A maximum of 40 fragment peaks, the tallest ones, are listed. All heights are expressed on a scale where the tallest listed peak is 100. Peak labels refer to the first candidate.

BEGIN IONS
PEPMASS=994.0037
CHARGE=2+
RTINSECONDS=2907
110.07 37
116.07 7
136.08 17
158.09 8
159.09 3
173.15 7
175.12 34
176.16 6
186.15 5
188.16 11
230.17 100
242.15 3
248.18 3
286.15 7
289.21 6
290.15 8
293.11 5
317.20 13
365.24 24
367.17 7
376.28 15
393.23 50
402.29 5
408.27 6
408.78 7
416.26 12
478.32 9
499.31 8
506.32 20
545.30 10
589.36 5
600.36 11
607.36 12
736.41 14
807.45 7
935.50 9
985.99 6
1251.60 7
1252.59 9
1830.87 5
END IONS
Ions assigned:
m/z 175.12: y1
m/z 416.26: y3
m/z 545.30: y4
m/z 1251.60: y10
m/z 393.23: b1
m/z 506.32: b2
m/z 607.36: b3
m/z 736.41: b4
m/z 807.45: b5
m/z 935.50: b6
m/z 158.09: y1-17
m/z 286.15: y2-17
m/z 589.36: b3-18
m/z 365.24: a1
m/z 478.32: a2
m/z 242.15: LQ internal
m/z 293.11: YE internal
m/z 136.08: immonium Y
m/z 230.17: tag ion
Best candidate: (tmt)-YLTEAQNTYEELQR [99%]
PTMs: a TMT 6/10/11-plex tag on the N-terminus
Chemical formula: C84[13C]4H136N21[15N]O30
Monoisotopic mass: 1985.9897 Da
Organism: Mus musculus
Observed mass: 1985.993 Da
Residues the ladder does not order: N7-E10, L12-Q13

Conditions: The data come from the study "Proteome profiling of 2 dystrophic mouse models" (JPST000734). The sample was obtained from Mus musculus. Recorded for this sample: strain: C57BL/6 background; material: tibialis anterior muscle; health: mixed: healthy and Duchenne muscular dystrophy models; time: 16 weeks of age; multiplexed genotypes: wild type, mdx, mdx52 (3 mice each); fraction: IEF fraction 33. Digest: trypsin. Run on Q Exactive, fragmented with HCD.